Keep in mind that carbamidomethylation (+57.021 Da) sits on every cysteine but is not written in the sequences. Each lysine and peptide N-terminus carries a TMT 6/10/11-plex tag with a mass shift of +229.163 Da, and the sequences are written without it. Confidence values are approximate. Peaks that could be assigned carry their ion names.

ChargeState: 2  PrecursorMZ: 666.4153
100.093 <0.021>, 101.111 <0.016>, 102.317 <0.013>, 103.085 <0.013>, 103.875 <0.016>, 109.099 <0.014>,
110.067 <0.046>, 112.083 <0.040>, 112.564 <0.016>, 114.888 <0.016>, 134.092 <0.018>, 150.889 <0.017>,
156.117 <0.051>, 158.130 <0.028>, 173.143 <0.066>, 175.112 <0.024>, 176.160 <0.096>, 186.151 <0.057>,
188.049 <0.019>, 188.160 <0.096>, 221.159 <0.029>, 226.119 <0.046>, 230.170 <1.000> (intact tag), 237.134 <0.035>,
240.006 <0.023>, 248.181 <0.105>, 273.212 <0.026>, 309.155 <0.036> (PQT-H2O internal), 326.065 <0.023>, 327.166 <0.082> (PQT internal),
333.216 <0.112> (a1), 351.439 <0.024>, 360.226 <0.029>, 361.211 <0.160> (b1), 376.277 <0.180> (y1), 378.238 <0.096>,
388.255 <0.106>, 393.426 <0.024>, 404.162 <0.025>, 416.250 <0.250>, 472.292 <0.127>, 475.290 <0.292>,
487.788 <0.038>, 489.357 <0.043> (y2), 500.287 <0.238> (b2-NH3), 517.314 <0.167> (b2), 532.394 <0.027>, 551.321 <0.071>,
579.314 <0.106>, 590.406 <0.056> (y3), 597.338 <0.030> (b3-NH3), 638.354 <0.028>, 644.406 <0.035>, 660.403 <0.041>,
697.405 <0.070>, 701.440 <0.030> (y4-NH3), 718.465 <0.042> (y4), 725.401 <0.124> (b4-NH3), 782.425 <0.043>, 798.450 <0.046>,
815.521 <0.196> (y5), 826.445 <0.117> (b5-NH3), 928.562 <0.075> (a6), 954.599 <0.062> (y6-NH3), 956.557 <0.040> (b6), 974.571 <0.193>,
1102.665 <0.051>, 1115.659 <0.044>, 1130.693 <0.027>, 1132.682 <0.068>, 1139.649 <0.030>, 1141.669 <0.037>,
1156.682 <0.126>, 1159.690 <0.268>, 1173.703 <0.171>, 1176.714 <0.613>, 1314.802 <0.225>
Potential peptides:
  MRPQTLK (0.99)
Chemical formula: C53[13C]8H108N14[15N]2O14S
Calculated monoisotopic mass: 1330.8161 Da
Explained intensity: 39%
Cleavages seen: 6 of 6
Organism: Homo sapiens
Order not fixed by the main ion series: none

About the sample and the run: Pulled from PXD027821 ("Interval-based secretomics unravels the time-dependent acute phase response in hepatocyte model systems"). The material is from Homo sapiens. Experimental condition: material: secretome (cell culture supernatant). Protease: trypsin. Acquisition was done on Q Exactive.